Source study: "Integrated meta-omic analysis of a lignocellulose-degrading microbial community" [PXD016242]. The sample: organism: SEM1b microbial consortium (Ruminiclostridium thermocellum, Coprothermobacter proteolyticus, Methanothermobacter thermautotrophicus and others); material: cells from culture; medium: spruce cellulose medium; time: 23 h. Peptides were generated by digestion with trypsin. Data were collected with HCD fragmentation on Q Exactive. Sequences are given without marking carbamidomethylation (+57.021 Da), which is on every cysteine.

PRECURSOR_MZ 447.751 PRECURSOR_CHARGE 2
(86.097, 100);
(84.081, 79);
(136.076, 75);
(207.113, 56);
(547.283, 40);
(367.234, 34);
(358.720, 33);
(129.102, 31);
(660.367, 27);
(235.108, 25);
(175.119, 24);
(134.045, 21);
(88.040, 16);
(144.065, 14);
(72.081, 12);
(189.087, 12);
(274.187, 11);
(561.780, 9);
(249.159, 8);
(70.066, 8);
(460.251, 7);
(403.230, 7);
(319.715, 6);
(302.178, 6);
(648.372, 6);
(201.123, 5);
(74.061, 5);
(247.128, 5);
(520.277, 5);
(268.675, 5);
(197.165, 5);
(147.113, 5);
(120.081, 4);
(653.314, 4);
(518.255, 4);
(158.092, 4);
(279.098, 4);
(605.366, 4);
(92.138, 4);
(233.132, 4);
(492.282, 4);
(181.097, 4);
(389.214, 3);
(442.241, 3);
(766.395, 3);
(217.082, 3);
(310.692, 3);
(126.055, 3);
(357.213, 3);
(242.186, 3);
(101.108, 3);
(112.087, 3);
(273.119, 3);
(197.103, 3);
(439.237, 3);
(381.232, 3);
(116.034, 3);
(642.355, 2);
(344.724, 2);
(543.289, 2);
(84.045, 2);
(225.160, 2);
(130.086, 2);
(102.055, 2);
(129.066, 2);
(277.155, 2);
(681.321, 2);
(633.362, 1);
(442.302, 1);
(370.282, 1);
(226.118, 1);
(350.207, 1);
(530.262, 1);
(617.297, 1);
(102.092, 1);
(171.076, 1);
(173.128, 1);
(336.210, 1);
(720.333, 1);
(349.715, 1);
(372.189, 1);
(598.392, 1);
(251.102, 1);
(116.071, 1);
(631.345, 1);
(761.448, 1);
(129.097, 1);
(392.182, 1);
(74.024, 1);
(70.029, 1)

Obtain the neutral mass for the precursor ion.
First m/z − 1.00728, then × 2: 893.487 Da.

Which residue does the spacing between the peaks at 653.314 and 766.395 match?
The match is leucine or isoleucine (L/I): gap 113.081, residue mass 113.084.

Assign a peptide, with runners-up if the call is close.
KLKDYLD
How sure: 90%

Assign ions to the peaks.
134.045 y1, 247.128 y2, 653.314 y5, 766.395 y6, 242.186 b2, 370.282 b3, 648.372 b5, 761.448 b6, 381.232 b6++, 116.034 y1-H2O, 392.182 y3-H2O, 225.160 b2-NH3, 631.345 b5-NH3, 101.108 a1, 439.237 prec-NH3++, 357.213 int. LKD, 520.277 int. LKDY, 84.081 Imm-K-NH3, 86.097 Imm-L/I, 88.040 Imm-D, 136.076 Imm-Y